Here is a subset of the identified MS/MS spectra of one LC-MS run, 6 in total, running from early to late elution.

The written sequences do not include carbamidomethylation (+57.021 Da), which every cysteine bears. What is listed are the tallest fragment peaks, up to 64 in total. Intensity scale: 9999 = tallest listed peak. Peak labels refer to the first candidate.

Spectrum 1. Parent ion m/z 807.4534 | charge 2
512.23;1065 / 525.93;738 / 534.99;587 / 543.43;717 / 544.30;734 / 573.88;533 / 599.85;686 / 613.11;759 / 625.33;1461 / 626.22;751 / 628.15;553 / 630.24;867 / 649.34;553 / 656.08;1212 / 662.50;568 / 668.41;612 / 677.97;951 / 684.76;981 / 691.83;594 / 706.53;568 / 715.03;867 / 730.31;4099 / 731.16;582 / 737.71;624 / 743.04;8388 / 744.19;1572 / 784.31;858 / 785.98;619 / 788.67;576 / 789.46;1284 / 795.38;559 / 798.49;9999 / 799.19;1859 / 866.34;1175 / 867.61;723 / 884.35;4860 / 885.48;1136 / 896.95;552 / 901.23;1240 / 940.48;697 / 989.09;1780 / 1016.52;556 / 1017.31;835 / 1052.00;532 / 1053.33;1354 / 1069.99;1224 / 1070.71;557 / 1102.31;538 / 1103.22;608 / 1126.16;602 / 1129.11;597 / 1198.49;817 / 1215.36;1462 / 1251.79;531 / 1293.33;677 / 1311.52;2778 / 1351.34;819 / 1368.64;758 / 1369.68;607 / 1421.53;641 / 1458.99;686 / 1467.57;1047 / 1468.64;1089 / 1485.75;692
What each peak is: 544.30 y5, 730.31 y7, 1102.31 y11, 1215.36 y12, 743.04 y14++, 512.23 b4, 625.33 b5, 884.35 b8, 1198.49 b11, 1311.52 b12, 1368.64 b13, 684.76 b13++, 1467.57 b14, 866.34 b8-H2O, 1053.33 b10-NH3, 656.08 y6-NH3 or b12++, 798.49 precursor-H2O++, 799.19 precursor-NH3++, 626.22 b5 isotope, 731.16 y7 isotope, 885.48 b8 isotope, 1369.68 b13 isotope, 1468.64 b14 isotope
Potential peptides:
- ELRIIGSDGEQLGVK: confident, 99%
Modifications: none

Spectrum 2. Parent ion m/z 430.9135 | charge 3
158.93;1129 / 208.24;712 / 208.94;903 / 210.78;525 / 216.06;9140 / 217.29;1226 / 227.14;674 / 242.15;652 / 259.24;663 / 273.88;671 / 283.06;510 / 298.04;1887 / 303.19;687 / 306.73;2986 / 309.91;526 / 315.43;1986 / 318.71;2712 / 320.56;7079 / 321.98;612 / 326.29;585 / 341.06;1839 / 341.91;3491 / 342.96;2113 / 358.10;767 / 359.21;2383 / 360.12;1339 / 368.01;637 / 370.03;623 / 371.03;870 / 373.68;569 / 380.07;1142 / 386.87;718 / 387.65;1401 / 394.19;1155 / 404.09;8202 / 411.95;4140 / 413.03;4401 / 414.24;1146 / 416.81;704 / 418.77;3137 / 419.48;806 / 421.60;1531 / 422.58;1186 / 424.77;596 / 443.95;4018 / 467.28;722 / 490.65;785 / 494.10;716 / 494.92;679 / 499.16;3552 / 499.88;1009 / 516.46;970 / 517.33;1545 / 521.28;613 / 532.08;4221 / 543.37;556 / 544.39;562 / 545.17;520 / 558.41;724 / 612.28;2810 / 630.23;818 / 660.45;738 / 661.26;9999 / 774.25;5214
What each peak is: 303.19 y2, 404.09 y3, 517.33 y4, 630.23 y5, 315.43 y5++, 380.07 y6++, 532.08 b4, 661.26 b5, 774.25 b6, 387.65 b6++, 443.95 b7++, 306.73 y5-H2O++
Potential peptides:
- RFDIELLTQR: confident, 99%
Modifications: none

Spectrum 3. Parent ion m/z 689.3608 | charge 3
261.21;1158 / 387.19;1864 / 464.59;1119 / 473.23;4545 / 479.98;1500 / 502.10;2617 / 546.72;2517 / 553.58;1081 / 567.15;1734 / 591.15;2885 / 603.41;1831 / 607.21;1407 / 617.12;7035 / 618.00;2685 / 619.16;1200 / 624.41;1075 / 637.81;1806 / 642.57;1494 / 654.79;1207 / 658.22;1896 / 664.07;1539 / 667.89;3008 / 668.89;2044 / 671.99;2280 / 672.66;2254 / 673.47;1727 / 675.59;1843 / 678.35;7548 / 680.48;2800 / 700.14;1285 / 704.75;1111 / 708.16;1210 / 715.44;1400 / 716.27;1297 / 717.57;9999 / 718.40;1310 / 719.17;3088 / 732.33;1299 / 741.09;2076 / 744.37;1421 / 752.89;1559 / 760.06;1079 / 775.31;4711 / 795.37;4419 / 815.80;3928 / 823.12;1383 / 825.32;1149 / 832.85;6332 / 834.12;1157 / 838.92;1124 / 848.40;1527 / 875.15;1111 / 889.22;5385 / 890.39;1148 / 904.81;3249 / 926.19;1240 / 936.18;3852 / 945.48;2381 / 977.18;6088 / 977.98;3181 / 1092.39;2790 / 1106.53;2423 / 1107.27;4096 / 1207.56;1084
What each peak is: 667.89 y12++, 752.89 y14++, 732.33 b7, 825.32 b16++
Potential peptides:
- EGVYLGLTGPTYETPAEIR: fairly confident, 90%
Modifications: none

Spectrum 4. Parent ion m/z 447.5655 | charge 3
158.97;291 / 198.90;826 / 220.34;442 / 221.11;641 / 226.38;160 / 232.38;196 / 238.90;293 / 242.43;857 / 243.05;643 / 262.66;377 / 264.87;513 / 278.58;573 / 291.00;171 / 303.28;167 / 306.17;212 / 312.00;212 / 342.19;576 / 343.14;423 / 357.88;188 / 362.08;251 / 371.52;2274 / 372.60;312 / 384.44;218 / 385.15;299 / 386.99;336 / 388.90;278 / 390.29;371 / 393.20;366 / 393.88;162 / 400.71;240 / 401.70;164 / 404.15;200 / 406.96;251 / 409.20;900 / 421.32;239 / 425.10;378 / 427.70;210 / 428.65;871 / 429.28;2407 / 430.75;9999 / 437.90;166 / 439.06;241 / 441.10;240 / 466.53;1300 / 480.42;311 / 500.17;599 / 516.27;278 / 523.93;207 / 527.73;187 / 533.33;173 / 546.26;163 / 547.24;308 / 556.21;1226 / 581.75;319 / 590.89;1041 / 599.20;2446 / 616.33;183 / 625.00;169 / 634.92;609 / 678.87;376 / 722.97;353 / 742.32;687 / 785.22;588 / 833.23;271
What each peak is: 409.20 y3, 556.21 y4, 742.32 y5, 371.52 y5++, 421.32 y6++, 500.17 b4, 599.20 b5, 393.20 b6++, 466.53 b7++, 158.97 imm W
Potential peptides:
- RDEVVWFFSR: confident, 98%
Modifications: none

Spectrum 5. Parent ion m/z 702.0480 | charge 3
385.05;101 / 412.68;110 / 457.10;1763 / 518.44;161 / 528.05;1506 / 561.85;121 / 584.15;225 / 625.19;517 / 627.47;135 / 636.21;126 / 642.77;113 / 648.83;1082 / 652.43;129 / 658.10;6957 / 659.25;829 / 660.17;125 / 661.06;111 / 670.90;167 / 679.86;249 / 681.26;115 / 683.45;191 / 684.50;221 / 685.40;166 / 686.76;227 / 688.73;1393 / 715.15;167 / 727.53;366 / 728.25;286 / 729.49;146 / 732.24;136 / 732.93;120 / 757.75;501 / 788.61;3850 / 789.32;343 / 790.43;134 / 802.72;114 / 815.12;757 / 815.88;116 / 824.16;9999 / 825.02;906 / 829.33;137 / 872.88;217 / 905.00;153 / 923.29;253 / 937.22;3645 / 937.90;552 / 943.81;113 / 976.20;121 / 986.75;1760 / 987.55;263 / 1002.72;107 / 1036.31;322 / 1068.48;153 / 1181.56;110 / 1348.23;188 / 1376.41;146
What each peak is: 457.10 y4, 528.05 y5, 728.25 y7, 1036.31 b8, 688.73 b11++, 788.61 b13++, 824.16 b14++, 872.88 b15++, 937.22 b16++, 625.19 b16+++, 986.75 b17++, 679.86 b11-H2O++
Potential peptides:
- ELRDNNYMKIVSLAPEVL: confident, 99%
Modifications: none

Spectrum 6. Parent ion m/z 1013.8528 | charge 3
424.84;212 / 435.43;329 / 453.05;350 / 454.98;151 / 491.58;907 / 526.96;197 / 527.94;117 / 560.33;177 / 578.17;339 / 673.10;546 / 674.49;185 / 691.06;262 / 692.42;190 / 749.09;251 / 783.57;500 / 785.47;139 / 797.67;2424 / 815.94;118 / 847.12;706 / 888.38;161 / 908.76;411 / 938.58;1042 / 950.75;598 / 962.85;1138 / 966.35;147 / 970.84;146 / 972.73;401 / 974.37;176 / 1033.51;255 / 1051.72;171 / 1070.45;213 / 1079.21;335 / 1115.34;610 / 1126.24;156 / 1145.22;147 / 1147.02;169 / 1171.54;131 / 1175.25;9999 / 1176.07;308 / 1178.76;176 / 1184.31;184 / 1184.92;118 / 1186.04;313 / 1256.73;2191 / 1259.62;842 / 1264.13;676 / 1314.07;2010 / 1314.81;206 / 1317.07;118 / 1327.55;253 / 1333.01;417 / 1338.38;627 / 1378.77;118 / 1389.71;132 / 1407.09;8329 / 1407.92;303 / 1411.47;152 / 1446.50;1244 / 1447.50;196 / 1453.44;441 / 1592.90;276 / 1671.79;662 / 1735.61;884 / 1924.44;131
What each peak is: 749.09 y14++, 797.67 y15++, 1070.45 y20++, 1175.25 y22++, 1256.73 y23++, 1314.07 y24++, 1407.09 y26++, 938.58 y26+++, 1115.34 b10, 962.85 y18++ or b18-H2O++
Potential peptides:
- LIGEDYPIDVAFLPIGDNYTM(ox)GPKDAAK: fairly confident, 90%
Modifications: oxidation on M21

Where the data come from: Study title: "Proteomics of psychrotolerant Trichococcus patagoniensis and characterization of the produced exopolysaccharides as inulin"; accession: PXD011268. The sample comes from Trichococcus patagoniensis. The sample: strain: DSM 18806T; material: cells; treatment: growth at 0 °C; extract: French press lysate, in-gel tryptic digest; fraction: gel slice d. Enzyme: trypsin. Peptides were fragmented with CID and the spectra were recorded on LTQ Orbitrap. Fragment tolerance: 0.5 m/z.